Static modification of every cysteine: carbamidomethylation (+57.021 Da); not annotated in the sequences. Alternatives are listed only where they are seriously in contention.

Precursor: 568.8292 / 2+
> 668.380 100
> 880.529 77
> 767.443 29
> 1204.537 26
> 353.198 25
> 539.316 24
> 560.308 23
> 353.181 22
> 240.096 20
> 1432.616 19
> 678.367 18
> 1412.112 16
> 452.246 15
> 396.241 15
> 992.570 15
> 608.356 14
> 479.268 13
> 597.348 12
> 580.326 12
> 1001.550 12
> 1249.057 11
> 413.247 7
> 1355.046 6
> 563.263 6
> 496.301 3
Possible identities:
#1 QQLVATHLAR (prob. 99%)
Chemical formula: C49H85N17O14 | Precursor error: -2.1 ppm | Order not fixed by the main ion series: H7-R10
What each peak is: 240.10 b2-NH3; 353.18 b3-NH3; 452.25 b4-NH3; 479.27 y4-NH3; 496.30 y4; 560.31 prec-NH3++; 580.33 y5-NH3; 597.35 y5; 668.38 y6; 767.44 y7; 880.53 y8

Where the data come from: Digestion protease: trypsin. The instrument in this experiment was timsTOF Pro.